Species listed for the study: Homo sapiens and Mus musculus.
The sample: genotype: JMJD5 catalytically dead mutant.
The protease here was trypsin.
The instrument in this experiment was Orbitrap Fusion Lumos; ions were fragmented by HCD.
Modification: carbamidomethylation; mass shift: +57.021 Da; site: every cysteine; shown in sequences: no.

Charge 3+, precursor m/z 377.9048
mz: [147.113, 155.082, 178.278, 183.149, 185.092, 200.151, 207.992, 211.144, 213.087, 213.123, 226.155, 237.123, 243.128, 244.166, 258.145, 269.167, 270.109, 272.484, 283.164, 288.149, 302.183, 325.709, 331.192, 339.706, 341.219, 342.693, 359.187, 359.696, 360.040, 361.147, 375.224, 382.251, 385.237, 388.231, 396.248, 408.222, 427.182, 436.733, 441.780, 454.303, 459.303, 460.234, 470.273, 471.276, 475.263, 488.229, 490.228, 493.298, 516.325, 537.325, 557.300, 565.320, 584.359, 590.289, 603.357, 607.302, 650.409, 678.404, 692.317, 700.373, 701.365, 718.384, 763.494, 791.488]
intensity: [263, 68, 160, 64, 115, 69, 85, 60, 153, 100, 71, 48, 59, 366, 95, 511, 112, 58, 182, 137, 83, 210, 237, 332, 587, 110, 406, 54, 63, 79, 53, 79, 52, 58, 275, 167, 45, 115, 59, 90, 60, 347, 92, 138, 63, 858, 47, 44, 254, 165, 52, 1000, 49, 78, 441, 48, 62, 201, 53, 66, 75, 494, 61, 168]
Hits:
1. ALRSHILPPK (secure)
Calculated monoisotopic mass: 1130.6924 Da | Mass error: +0.1 ppm | Bonds covered: 5 of 9 | Organism: Homo sapiens | Order taken from the database: A1-H5
Matched peaks: 565.320 is b5, 341.219 is y3, 244.166 is y2, 339.706 is b6 2+, 396.248 is b7 2+, 147.113 is y1, 331.192 is b6-NH3 2+, 678.404 is b6, 283.164 is b5 2+, 791.488 is b7, 537.325 is a5, 454.303 is y4, 226.155 is y2-H2O, 650.409 is a6, 763.494 is a7, 493.298 is b9 2+